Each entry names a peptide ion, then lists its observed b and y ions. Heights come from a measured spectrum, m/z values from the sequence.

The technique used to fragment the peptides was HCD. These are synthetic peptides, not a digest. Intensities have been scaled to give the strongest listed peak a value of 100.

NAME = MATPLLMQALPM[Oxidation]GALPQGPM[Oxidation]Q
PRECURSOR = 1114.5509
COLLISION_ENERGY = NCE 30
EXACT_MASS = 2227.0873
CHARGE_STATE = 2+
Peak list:
1. 1271.612, 2 y12
2. 1158.528, 20 y11
3. 1070.574, 8 b10
4. 957.490, 11 b9
5. 914.440, 1 y9
6. 886.453, 3 b8
7. 786.381, 8 y7
8. 758.394, 5 b7
9. 673.297, 100 y6
10. 627.353, 7 b6
11. 576.245, 3 y5
12. 514.269, 3 b5
13. 448.186, 30 y4
14. 391.165, 22 y3
15. 294.112, 5 y2
16. 147.076, 1 y1

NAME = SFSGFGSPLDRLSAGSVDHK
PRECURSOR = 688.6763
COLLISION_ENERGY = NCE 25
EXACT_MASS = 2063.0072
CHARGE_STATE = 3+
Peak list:
1. 915.461, 100 y18²⁺
2. 871.945, 34 y17²⁺
3. 843.434, 18 y16²⁺
4. 800.390, 4 y8
5. 769.900, 55 y15²⁺
6. 741.389, 13 y14²⁺
7. 713.358, 2 y7
8. 697.873, 22 y13²⁺
9. 670.283, 1 b7
10. 642.321, 2 y6
11. 632.820, 3 b12²⁺
12. 592.805, 1 y11²⁺
13. 585.299, 1 y5
14. 526.230, 4 b5
15. 379.161, 3 b4
16. 322.140, 9 b3
17. 284.172, 12 y2
18. 235.108, 27 b2
19. 147.113, 2 y1

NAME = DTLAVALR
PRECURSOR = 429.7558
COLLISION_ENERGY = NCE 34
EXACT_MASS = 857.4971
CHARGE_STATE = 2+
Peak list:
1. 642.430, 51 y6
2. 529.346, 100 y5
3. 458.309, 52 y4
4. 401.203, 5 b4
5. 359.240, 27 y3
6. 330.166, 10 b3
7. 288.203, 8 y2
8. 217.082, 27 b2
9. 175.119, 52 y1

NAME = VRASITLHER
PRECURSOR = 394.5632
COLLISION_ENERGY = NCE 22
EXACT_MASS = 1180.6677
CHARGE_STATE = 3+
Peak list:
1. 741.462, 25 b7
2. 655.352, 18 y5
3. 628.378, 50 b6
4. 554.305, 39 y4
5. 527.330, 40 b5
6. 504.285, 12 b9²⁺
7. 463.756, 6 y8²⁺
8. 441.220, 100 y3
9. 439.764, 7 b8²⁺
10. 414.246, 19 b4
11. 384.722, 1 y6²⁺
12. 371.235, 1 b7²⁺
13. 328.180, 20 y5²⁺
14. 314.692, 14 b6²⁺
15. 304.162, 26 y2
16. 277.656, 20 y4²⁺
17. 256.177, 1 b2
18. 221.114, 52 y3²⁺
19. 207.627, 1 b4²⁺
20. 175.119, 16 y1

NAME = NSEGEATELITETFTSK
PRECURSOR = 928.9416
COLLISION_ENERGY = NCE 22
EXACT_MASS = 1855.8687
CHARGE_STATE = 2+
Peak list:
1. 1655.801, 8 y15
2. 1623.738, 2 b15
3. 1526.758, 40 y14
4. 1522.691, 1 b14
5. 1469.737, 11 y13
6. 1375.622, 5 b13
7. 1340.694, 53 y12
8. 1274.575, 6 b12
9. 1269.657, 62 y11
10. 1168.610, 43 y10
11. 1145.532, 9 b11
12. 1044.484, 29 b10
13. 1039.567, 57 y9
14. 931.400, 29 b9
15. 926.483, 68 y8
16. 871.920, 12 y16²⁺
17. 828.404, 28 y15²⁺
18. 818.316, 19 b8
19. 813.399, 100 y7
20. 763.883, 3 y14²⁺
21. 712.351, 25 y6
22. 689.274, 18 b7
23. 588.226, 30 b6
24. 583.309, 31 y5
25. 517.189, 33 b5
26. 482.261, 18 y4
27. 388.146, 12 b4
28. 335.193, 19 y3
29. 331.125, 25 b3
30. 234.145, 12 y2
31. 202.082, 32 b2
32. 147.113, 5 y1

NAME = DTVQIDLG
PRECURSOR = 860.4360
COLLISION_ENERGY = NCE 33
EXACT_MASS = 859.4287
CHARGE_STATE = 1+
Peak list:
1. 672.320, 14 b6
2. 557.293, 27 b5
3. 545.293, 7 y5
4. 444.209, 100 b4
5. 316.150, 73 b3
6. 217.082, 80 b2
7. 189.123, 16 y2

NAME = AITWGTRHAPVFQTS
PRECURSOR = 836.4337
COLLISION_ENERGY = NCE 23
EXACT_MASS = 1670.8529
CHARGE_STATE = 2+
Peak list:
1. 1337.711, 12 b12
2. 1200.612, 8 y11
3. 1190.643, 16 b11
4. 994.522, 58 b9
5. 923.485, 14 b8
6. 886.442, 4 y8
7. 786.426, 8 b7
8. 783.912, 59 b14²⁺
9. 749.383, 8 y7
10. 744.373, 23 y13²⁺
11. 733.389, 100 b13²⁺
12. 693.849, 13 y12²⁺
13. 678.346, 55 y6
14. 669.359, 28 b12²⁺
15. 595.825, 16 b11²⁺
16. 546.291, 4 b10²⁺
17. 497.764, 4 b9²⁺
18. 482.225, 10 y4
19. 335.156, 10 y3

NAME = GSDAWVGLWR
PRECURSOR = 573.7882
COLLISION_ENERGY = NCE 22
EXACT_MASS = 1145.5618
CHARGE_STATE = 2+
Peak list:
1. 1002.516, 10 y8
2. 972.457, 3 b9
3. 887.489, 15 y7
4. 816.452, 67 y6
5. 786.378, 6 b8
6. 673.294, 3 b7
7. 630.372, 88 y5
8. 616.273, 31 b6
9. 531.304, 100 y4
10. 517.204, 34 b5
11. 501.761, 4 y8²⁺
12. 474.282, 8 y3
13. 444.248, 3 y7²⁺
14. 408.729, 5 y6²⁺
15. 361.198, 16 y2
16. 331.125, 33 b4
17. 260.088, 23 b3
18. 175.119, 6 y1
19. 145.061, 5 b2

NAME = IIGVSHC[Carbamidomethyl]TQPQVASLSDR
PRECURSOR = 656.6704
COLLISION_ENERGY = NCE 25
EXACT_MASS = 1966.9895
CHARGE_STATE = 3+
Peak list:
1. 1361.648, 1 y12
2. 1221.604, 7 b11
3. 996.493, 75 b9
4. 972.511, 49 y9
5. 927.960, 12 y17²⁺
6. 875.458, 10 y8
7. 871.418, 100 y16²⁺
8. 868.435, 8 b8
9. 842.907, 4 y15²⁺
10. 793.373, 9 y14²⁺
11. 767.387, 3 b7
12. 749.857, 4 y13²⁺
13. 747.400, 51 y7
14. 696.359, 6 b13²⁺
15. 660.840, 19 b12²⁺
16. 648.331, 74 y6
17. 611.306, 26 b11²⁺
18. 577.294, 36 y5
19. 547.277, 6 b10²⁺
20. 498.750, 14 b9²⁺
21. 490.262, 10 y4
22. 486.759, 91 y9²⁺
23. 383.265, 1 b4
24. 377.178, 9 y3
25. 284.197, 3 b3
26. 227.175, 23 b2
27. 175.119, 5 y1

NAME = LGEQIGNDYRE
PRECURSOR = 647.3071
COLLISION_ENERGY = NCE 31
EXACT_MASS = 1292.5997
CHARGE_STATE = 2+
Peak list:
1. 1180.523, 12 y10
2. 1123.501, 3 y9
3. 994.459, 12 y8
4. 866.400, 41 y7
5. 753.316, 100 y6
6. 696.295, 10 y5
7. 582.252, 8 y4
8. 541.298, 9 b5
9. 497.733, 2 y8²⁺
10. 467.225, 32 y3
11. 433.704, 2 y7²⁺
12. 428.214, 29 b4
13. 304.162, 6 y2
14. 300.155, 12 b3
15. 171.113, 11 b2

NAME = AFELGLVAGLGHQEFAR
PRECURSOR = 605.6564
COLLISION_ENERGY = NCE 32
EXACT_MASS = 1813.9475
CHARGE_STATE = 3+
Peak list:
1. 1354.723, 5 y13
2. 1184.617, 28 y11
3. 1085.549, 86 y10
4. 1014.512, 79 y9
5. 957.490, 20 y8
6. 844.406, 81 y7
7. 798.928, 30 y15²⁺
8. 787.385, 29 y6
9. 734.407, 52 y14²⁺
10. 677.865, 97 y13²⁺
11. 650.326, 26 y5
12. 649.354, 25 y12²⁺
13. 592.812, 75 y11²⁺
14. 543.278, 100 y10²⁺
15. 522.267, 16 y4
16. 518.261, 4 b5
17. 507.759, 46 y9²⁺
18. 479.249, 8 y8²⁺
19. 461.239, 2 b4
20. 422.707, 18 y7²⁺
21. 394.196, 13 y6²⁺
22. 393.224, 15 y3
23. 348.155, 53 b3
24. 246.156, 6 y2
25. 219.113, 98 b2
26. 175.119, 11 y1

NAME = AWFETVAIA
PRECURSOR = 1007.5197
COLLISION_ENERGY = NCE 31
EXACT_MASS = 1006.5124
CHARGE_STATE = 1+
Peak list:
1. 805.388, 26 b7
2. 734.351, 25 b6
3. 635.282, 32 b5
4. 534.235, 24 b4
5. 405.192, 47 b3
6. 258.124, 100 b2
7. 203.139, 6 y2